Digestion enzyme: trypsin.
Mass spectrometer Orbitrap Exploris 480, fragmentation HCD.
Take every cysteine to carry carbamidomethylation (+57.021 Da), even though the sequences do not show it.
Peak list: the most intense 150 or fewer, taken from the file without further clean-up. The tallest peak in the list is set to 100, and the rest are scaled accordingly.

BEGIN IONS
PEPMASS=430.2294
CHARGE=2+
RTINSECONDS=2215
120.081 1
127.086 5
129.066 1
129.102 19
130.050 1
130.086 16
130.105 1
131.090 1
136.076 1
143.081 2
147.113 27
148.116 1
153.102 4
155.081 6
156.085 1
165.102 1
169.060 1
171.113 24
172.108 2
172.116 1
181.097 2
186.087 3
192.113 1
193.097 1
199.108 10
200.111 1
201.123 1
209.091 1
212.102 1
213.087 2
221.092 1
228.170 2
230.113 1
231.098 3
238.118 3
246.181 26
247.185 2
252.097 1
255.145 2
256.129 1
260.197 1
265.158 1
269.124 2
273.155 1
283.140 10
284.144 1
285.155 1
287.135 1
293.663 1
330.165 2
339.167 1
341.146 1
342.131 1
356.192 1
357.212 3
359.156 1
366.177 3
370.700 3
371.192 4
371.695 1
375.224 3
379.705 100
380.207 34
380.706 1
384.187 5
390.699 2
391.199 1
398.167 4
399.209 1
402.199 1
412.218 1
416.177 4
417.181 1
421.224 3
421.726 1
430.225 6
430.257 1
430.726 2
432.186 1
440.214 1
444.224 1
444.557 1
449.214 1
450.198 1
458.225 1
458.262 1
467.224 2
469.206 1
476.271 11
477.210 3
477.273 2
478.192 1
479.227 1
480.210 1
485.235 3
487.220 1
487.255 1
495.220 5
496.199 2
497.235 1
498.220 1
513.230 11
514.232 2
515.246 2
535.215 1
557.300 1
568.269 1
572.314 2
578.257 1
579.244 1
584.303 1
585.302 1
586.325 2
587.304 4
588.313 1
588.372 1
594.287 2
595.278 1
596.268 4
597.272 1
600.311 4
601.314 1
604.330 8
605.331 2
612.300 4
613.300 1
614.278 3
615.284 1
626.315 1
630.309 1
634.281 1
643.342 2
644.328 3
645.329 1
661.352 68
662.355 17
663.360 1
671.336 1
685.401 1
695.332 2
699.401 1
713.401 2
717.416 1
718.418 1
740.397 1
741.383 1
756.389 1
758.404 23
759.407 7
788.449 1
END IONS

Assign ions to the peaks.
147.113 -> y(1) +K, 246.181 -> y(2) +V, 375.224 -> y(3) +E, 476.271 -> y(4) +T, 604.330 -> y(5) +Q, 661.352 -> y(6) +G, 758.404 -> y(7) +P, 379.705 -> y(7) 2+, 199.108 -> b(2) +TP, 256.129 -> b(3) +G, 384.187 -> b(4) +Q, 485.235 -> b(5) +T, 614.278 -> b(6) +E, 129.102 -> y(1)-H2O, 130.086 -> y(1)-NH3, 228.170 -> y(2)-H2O, 357.212 -> y(3)-H2O, 458.262 -> y(4)-H2O, 587.304 -> y(5)-NH3, 293.663 -> y(5)-H2O 2+, 643.342 -> y(6)-H2O, 644.328 -> y(6)-NH3, 740.397 -> y(7)-H2O, 741.383 -> y(7)-NH3, 370.700 -> y(7)-H2O 2+, 371.192 -> y(7)-NH3 2+, 181.097 -> b(2)-H2O, 238.118 -> b(3)-H2O, 366.177 -> b(4)-H2O, 467.224 -> b(5)-H2O, 596.268 -> b(6)-H2O, 695.332 -> b(7)-H2O, 171.113 -> a(2), 356.192 -> a(4), 421.224 -> p-H2O 2+, 127.086 -> PG-CO internal, 155.081 -> PG internal, 186.087 -> GQ internal, 212.102 -> QT-H2O internal, 213.087 -> TE-H2O internal, 230.113 -> QT internal, 231.098 -> TE internal, 269.124 -> GQT-H2O internal, 283.140 -> PGQ internal, 287.135 -> GQT internal, 330.165 -> TEV internal, 341.146 -> QTE-H2O internal, 359.156 -> QTE internal, 416.177 -> GQTE internal, 458.225 -> QTEV internal, 513.230 -> PGQTE internal, 612.300 -> PGQTEV internal, 130.105 -> y(1)-H2O 13C, 131.090 -> y(1)-NH3 13C, 148.116 -> y(1) 13C, 156.085 -> PG internal 13C, 172.116 -> a(2) 13C, 200.111 -> b(2) 13C, 247.185 -> y(2) 13C, 284.144 -> PGQ internal 13C, 371.695 -> y(7)-NH3 2+ 13C, 380.207 -> y(7) 2+ 13C, 380.706 -> y(7) 2+ 13C2, 417.181 -> GQTE internal 13C, 421.726 -> p-H2O 2+ 13C, 477.273 -> y(4) 13C, 514.232 -> PGQTE internal 13C, 597.272 -> b(6)-H2O 13C, 605.331 -> y(5) 13C, 613.300 -> PGQTEV internal 13C, 615.284 -> b(6) 13C, 645.329 -> y(6)-NH3 13C, 662.355 -> y(6) 13C, 663.360 -> y(6) 13C2, 759.407 -> y(7) 13C

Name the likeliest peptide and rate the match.
1) TPGQTEVK | very high

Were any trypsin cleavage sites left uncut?
Count: 0.

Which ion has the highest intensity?
The peak at m/z 379.705 belongs to y(7) 2+, i.e. the last 7 residues (PGQTEVK), charge 2+.

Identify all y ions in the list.
y1, y2, y3, y4, y5, y6 and y7.

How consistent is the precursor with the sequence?
Expected m/z 430.2296; deviation -0.5 ppm.